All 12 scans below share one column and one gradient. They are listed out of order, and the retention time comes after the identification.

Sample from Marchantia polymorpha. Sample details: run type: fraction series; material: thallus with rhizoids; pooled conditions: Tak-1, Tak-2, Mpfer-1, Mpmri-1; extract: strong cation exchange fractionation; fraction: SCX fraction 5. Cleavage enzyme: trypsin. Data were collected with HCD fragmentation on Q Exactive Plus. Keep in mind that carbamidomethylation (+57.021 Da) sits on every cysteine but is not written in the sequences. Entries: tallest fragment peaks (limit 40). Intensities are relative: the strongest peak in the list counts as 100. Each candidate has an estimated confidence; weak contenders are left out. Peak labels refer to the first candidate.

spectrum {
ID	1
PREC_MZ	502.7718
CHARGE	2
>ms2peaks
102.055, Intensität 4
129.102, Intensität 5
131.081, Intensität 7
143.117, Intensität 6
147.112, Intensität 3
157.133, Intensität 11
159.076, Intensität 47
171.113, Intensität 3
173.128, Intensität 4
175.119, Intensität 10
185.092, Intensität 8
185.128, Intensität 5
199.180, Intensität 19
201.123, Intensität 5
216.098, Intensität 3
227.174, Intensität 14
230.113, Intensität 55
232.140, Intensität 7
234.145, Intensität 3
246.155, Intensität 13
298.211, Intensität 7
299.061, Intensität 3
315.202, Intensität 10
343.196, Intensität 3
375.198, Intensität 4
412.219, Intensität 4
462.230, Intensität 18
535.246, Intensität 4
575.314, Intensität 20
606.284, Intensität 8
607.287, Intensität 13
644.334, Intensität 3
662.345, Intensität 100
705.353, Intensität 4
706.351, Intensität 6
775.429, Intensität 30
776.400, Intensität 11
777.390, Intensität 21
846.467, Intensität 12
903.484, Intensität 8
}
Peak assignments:
- 175.119: y1 +R
- 246.155: y2 +A
- 375.198: y3 +E
- 462.230: y4 +S
- 575.314: y5 +L
- 662.345: y6 +S
- 775.429: y7 +I
- 846.467: y8 +A
- 903.484: y9 +G
- 159.076: b2 +TG
- 230.113: b3 +A
- 343.196: b4 +I
- 644.334: y6-H2O
- 412.219: b5-H2O
- 131.081: a2
- 315.202: a4
- 157.133: internal AI-CO
- 173.128: internal IS-CO
- 185.128: internal AI
- 201.123: internal IS
- 102.055: imm(E)
Suggested sequence: TGAISLSEAR
Confidence: 99%
Not ruled out: none
Eluted at 40.3 min

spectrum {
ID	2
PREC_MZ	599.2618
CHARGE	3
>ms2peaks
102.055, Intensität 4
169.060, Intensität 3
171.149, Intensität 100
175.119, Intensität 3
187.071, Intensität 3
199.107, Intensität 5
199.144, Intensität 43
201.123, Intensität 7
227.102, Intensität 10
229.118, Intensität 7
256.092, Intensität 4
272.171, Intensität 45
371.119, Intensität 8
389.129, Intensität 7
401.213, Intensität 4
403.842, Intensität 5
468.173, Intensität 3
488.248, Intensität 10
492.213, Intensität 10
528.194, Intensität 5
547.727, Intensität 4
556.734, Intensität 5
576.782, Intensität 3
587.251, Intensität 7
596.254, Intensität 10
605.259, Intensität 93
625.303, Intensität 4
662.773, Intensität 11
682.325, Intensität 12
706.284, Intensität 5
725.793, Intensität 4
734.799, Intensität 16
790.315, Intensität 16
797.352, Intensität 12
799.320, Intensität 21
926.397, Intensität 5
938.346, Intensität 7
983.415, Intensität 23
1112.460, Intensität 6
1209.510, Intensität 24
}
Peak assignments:
- 175.119: y1 +R
- 272.171: y2 +P
- 401.213: y3 +E
- 488.248: y4 +S
- 625.303: y5 +H
- 682.325: y6 +G
- 797.352: y7 +D
- 926.397: y8 +E
- 983.415: y9 +G
- 492.213: y9²⁺
- 1112.460: y10 +E
- 556.734: y10²⁺
- 1209.510: y11 +P
- 605.259: y11²⁺
- 662.773: y12²⁺ +D
- 706.284: y13²⁺ +S
- 734.799: y14²⁺ +G
- 799.320: y15²⁺ +E
- 199.144: b2 +VV
- 547.727: y10-H2O²⁺
- 596.254: y11-H2O²⁺
- 725.793: y14-H2O²⁺
- 790.315: y15-H2O²⁺
- 171.149: a2
- 169.060: internal EG-H2O
- 187.071: internal EG
- 199.107: internal PE-CO
- 201.123: internal VE-CO
- 227.102: internal PE
- 229.118: internal VE
- 389.129: internal EGSD
- 528.194: internal PEGED
- 102.055: imm(E)
Suggested sequence: VVEGSDPEGEDGHSEPR
Confidence: 99%
Not ruled out: none
Eluted at 23.9 min

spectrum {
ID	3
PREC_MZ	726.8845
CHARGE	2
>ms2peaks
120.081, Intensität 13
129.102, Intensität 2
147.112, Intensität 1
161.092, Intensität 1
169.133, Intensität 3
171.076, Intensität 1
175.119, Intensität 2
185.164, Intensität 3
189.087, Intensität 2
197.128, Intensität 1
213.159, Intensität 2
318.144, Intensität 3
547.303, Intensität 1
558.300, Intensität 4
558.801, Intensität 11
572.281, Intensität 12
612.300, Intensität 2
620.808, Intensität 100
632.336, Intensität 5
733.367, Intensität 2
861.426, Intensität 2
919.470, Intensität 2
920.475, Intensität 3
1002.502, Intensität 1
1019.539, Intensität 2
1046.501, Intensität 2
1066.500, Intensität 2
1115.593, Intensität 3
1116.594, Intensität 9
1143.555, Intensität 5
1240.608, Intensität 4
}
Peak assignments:
- 175.119: y1 +R
- 547.303: y4 +VCI
- 733.367: y6 +GE
- 861.426: y7 +Q
- 1046.501: y9 +GQ
- 1143.555: y10 +P
- 572.281: y10²⁺
- 1240.608: y11 +P
- 620.808: y11²⁺
- 213.159: b2 +VL
- 612.300: y11-NH3²⁺
- 185.164: a2
Suggested sequence: VLPPGQQGEVCIR
Confidence: 99%
Not ruled out: none
Eluted at 53.4 min

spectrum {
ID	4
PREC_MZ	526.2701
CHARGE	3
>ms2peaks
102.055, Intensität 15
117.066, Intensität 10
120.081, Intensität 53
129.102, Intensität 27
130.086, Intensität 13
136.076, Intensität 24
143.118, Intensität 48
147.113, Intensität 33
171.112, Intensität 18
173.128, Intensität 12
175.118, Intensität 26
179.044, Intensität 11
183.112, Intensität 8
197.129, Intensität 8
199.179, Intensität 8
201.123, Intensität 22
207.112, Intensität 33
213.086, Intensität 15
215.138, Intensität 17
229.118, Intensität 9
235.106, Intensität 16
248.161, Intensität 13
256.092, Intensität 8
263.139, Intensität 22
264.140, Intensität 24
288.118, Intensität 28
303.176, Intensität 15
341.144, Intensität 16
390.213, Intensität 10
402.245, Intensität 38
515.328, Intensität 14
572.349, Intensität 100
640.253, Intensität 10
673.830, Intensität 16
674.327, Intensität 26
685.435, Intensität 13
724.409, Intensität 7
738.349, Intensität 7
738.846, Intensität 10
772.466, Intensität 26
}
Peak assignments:
- 175.118: y1 +R
- 303.176: y2 +Q
- 402.245: y3 +V
- 515.328: y4 +L
- 572.349: y5 +G
- 685.435: y6 +L
- 772.466: y7 +S
- 235.106: b2 +FS
- 207.112: a2
- 143.118: internal LG-CO
- 171.112: internal LG
- 173.128: internal SL-CO
- 183.112: internal SL-H2O
- 201.123: internal SL
- 213.086: internal PD
- 341.144: internal PDQ
- 102.055: imm(E)
- 120.081: imm(F)
Suggested sequence: FSPDQETSLGLVQR
Confidence: 99%
Not ruled out: none
Eluted at 71.9 min

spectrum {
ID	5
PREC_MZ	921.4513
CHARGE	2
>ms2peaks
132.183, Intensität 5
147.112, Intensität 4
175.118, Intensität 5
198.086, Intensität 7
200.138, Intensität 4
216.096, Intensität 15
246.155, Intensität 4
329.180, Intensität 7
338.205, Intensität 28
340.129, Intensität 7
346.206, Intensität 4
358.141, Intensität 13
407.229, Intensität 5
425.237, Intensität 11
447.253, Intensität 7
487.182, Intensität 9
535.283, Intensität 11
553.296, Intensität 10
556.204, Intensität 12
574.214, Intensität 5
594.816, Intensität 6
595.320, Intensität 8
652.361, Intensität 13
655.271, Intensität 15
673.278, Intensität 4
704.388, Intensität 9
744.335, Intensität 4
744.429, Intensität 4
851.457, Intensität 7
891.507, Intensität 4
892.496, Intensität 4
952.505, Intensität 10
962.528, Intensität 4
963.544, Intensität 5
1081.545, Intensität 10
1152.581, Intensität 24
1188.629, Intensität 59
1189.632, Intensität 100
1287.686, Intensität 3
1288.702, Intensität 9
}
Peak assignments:
- 147.112: y1 +K
- 346.206: y3 +AQ
- 447.253: y4 +T
- 704.388: y7 +GSL
- 851.457: y8 +F
- 952.505: y9 +T
- 1081.545: y10 +E
- 1152.581: y11 +A
- 329.180: y3-NH3
Suggested sequence: CTLESVAETFGSLTAQK
Confidence: 99%
Not ruled out: none
Eluted at 98.8 min

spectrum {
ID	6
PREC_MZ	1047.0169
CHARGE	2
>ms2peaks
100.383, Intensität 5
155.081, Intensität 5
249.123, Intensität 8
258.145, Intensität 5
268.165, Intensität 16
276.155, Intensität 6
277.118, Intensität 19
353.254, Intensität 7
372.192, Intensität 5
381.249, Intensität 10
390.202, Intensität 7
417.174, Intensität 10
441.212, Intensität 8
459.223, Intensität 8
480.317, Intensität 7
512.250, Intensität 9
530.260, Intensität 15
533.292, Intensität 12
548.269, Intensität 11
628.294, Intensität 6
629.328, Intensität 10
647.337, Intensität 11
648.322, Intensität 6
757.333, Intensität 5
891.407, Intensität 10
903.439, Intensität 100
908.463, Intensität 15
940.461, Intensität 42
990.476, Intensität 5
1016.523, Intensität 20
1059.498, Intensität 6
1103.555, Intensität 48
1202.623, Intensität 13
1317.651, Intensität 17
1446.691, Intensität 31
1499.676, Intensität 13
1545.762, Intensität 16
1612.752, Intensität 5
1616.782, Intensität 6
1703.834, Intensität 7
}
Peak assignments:
- 276.155: y2 +EK
- 533.292: y5 +SAV
- 648.322: y6 +D
- 903.439: y9 +PSA
- 1016.523: y10 +L
- 1103.555: y11 +S
- 1202.623: y12 +V
- 1317.651: y13 +D
- 1446.691: y14 +E
- 1545.762: y15 +V
- 1703.834: y17 +SA
- 277.118: b2 +EF
- 390.202: b3 +L
- 548.269: b5 +SA
- 647.337: b6 +V
- 891.407: b8 +ED
- 990.476: b9 +V
- 258.145: y2-H2O
- 372.192: b3-H2O
- 459.223: b4-H2O
- 530.260: b5-H2O
- 629.328: b6-H2O
- 1059.498: b10-H2O
- 249.123: a2
Suggested sequence: EFLSAVEDVSLPSADSAVEK
Confidence: 99%
Not ruled out: none
Eluted at 85.9 min

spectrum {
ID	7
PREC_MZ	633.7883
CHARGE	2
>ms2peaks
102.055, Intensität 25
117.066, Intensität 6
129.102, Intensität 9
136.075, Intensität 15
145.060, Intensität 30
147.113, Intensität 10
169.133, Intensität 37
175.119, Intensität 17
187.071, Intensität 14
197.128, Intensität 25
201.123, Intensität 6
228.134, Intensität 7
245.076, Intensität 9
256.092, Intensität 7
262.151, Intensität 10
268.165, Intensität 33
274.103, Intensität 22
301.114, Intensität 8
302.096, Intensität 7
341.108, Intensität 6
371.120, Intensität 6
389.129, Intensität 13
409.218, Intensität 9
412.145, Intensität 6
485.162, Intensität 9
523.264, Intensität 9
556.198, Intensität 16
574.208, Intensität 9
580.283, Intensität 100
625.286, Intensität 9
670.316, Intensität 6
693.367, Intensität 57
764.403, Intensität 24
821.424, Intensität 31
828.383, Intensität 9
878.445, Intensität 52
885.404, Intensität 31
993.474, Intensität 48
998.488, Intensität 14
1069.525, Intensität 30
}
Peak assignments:
- 175.119: y1 +R
- 262.151: y2 +S
- 409.218: y3 +F
- 523.264: y4 +N
- 580.283: y5 +G
- 693.367: y6 +I
- 764.403: y7 +A
- 821.424: y8 +G
- 878.445: y9 +G
- 993.474: y10 +D
- 145.060: b2 +SG
- 274.103: b3 +E
- 389.129: b4 +D
- 574.208: b7 +GGA
- 256.092: b3-H2O
- 371.120: b4-H2O
- 485.162: b6-H2O
- 556.198: b7-H2O
- 117.066: a2
- 187.071: internal GE
- 245.076: internal ED
- 301.114: internal DGGA
- 302.096: internal GED
- 102.055: imm(E)
Suggested sequence: SGEDGGAIGNFSR
Confidence: 99%
Not ruled out: none
Further peaks fit a co-eluting peptide: PVALGSAASSSYR (2+, m/z 633.33): b2 197.128, b3 268.165, y6 670.316, y8 828.383, y9 885.404, y10 998.488, y11 1069.525
Eluted at 43.5 min

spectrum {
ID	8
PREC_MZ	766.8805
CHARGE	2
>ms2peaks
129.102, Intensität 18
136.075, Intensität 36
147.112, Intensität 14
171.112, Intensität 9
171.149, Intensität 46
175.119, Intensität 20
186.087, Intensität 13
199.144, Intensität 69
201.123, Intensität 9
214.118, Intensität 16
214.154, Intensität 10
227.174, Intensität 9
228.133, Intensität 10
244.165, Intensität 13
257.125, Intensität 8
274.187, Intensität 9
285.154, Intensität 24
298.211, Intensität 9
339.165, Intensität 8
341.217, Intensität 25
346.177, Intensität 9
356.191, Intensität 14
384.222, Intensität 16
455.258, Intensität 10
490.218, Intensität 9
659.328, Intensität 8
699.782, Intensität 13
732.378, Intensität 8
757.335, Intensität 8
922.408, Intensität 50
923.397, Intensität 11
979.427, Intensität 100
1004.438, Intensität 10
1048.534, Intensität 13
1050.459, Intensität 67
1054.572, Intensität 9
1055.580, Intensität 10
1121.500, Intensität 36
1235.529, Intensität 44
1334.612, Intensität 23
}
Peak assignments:
- 175.119: y1 +R
- 274.187: y2 +V
- 922.408: y7
- 979.427: y8 +G
- 490.218: y8²⁺
- 1050.459: y9 +A
- 1121.500: y10 +A
- 1235.529: y11 +N
- 1334.612: y12 +V
- 199.144: b2 +VV
- 298.211: b3 +V
- 171.149: a2
- 186.087: internal NA
- 214.118: internal VN
- 257.125: internal NAA
- 285.154: internal VNA
- 356.191: internal VNAA
- 384.222: internal VVNA
Suggested sequence: VVVNAAGPFCDEVR
Confidence: 99%
Not ruled out: none
Eluted at 69.5 min

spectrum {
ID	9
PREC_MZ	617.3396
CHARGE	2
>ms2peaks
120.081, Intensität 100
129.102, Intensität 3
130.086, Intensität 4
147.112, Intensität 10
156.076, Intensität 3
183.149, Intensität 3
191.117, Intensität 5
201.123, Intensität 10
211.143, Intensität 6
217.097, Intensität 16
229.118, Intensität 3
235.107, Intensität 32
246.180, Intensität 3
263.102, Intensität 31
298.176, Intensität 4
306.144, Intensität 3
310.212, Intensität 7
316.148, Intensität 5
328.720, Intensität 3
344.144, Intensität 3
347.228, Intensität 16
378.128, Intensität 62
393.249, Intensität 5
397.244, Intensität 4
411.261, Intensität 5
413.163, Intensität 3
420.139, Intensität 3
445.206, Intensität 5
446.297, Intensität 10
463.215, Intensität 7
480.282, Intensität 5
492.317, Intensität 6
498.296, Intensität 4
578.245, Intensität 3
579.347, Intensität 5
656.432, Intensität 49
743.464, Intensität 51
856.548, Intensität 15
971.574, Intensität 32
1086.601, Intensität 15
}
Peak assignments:
- 147.112: y1 +K
- 246.180: y2 +V
- 347.228: y3 +T
- 446.297: y4 +V
- 656.432: y6 +PI
- 328.720: y6²⁺
- 743.464: y7 +S
- 856.548: y8 +L
- 971.574: y9 +D
- 1086.601: y10 +D
- 263.102: b2 +FD
- 378.128: b3 +D
- 578.245: b5 +LS
- 129.102: y1-H2O
- 130.086: y1-NH3
- 235.107: a2
- 183.149: internal PI-CO
- 201.123: internal LS
- 211.143: internal PI
- 229.118: internal DL
- 298.176: internal LSP
- 310.212: internal PIV
- 316.148: internal DLS
- 344.144: internal DDL
- 397.244: internal SPIV
- 411.261: internal LSPI
- 120.081: imm(F)
Suggested sequence: FDDLSPIVTVK
Confidence: 99%
Not ruled out: none
Eluted at 77.5 min

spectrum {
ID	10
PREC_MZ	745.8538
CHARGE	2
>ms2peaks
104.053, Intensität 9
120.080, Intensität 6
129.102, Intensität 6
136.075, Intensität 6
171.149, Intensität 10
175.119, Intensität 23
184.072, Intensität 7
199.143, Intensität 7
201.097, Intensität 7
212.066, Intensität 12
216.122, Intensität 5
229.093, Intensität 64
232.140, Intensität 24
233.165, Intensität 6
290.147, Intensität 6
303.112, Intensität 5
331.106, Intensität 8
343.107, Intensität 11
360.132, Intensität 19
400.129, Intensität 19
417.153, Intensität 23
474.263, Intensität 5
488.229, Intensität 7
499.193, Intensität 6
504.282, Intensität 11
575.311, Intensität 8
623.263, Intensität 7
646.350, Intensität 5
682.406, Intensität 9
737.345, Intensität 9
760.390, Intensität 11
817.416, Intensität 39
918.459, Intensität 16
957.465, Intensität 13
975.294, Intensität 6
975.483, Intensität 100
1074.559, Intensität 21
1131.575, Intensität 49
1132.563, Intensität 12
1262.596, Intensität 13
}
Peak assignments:
- 175.119: y1 +R
- 290.147: y2 +D
- 474.263: y4 +AI
- 575.311: y5 +T
- 646.350: y6 +A
- 760.390: y8 +GG
- 817.416: y9 +G
- 918.459: y10 +T
- 975.483: y11 +G
- 1074.559: y12 +V
- 1131.575: y13 +G
- 1262.596: y14 +M
- 229.093: b2 +NN
- 360.132: b3 +M
- 417.153: b4 +G
- 957.465: y11-H2O
- 212.066: b2-NH3
- 343.107: b3-NH3
- 400.129: b4-NH3
- 499.193: b5-NH3
- 201.097: a2
- 737.345: prec-NH3²⁺
- 303.112: internal NMG
- 104.053: imm(M)
Suggested sequence: NNMGVGTGGGATAIDR
Confidence: 99%
Not ruled out: none
Eluted at 42.8 min

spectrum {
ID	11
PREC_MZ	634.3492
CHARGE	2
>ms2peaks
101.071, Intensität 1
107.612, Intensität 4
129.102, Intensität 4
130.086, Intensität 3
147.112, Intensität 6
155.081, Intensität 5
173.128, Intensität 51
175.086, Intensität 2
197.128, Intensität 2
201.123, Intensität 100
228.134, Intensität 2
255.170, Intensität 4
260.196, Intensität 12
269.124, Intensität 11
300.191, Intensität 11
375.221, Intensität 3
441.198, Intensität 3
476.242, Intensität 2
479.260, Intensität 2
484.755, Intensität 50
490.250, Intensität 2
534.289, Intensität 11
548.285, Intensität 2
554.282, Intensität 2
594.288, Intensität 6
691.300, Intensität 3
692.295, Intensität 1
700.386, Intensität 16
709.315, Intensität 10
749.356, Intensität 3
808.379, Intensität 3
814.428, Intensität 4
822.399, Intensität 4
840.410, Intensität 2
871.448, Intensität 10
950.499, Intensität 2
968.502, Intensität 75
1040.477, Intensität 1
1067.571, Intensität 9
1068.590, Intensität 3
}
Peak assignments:
- 147.112: y1 +K
- 260.196: y2 +I
- 375.221: y3 +D
- 490.250: y4 +D
- 700.386: y6 +PL
- 814.428: y7 +N
- 871.448: y8 +G
- 968.502: y9 +P
- 484.755: y9²⁺
- 1067.571: y10 +V
- 534.289: y10²⁺
- 201.123: b2 +TV
- 300.191: b3 +V
- 129.102: y1-H2O
- 130.086: y1-NH3
- 950.499: y9-H2O
- 476.242: y9-NH3²⁺
- 173.128: a2
- 155.081: internal PG
- 197.128: internal VP
- 269.124: internal PGN
- 441.198: internal PLDD
- 479.260: internal PGNPL
- 554.282: internal PLDDI
- 594.288: internal PGNPLD
Suggested sequence: TVVPGNPLDDIK
Confidence: 99%
Not ruled out: none
Eluted at 75.5 min

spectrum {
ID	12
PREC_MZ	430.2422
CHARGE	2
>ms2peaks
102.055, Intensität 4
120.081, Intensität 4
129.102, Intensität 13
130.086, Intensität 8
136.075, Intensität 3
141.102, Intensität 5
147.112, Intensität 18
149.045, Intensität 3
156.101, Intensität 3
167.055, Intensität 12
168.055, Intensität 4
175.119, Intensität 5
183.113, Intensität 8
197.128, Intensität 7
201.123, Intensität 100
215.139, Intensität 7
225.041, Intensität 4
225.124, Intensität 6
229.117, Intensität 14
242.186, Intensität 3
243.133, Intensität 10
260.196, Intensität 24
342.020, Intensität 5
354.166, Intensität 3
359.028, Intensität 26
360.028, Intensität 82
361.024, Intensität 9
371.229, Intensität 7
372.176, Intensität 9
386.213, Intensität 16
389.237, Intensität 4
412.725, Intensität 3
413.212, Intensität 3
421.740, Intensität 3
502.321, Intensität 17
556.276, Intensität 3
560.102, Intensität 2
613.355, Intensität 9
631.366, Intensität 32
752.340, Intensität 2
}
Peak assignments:
- 147.112: y1 +K
- 260.196: y2 +L
- 389.237: y3 +E
- 502.321: y4 +L
- 631.366: y5 +E
- 229.117: b2 +DL
- 129.102: y1-H2O
- 130.086: y1-NH3
- 242.186: y2-H2O
- 371.229: y3-H2O
- 613.355: y5-H2O
- 201.123: a2
- 215.139: internal LE-CO
- 225.124: internal LE-H2O
- 243.133: internal LE
- 354.166: internal ELE-H2O
- 372.176: internal ELE
- 102.055: imm(E)
Suggested sequence: DLELELK
Confidence: 98%
Not ruled out: none
Eluted at 68.0 min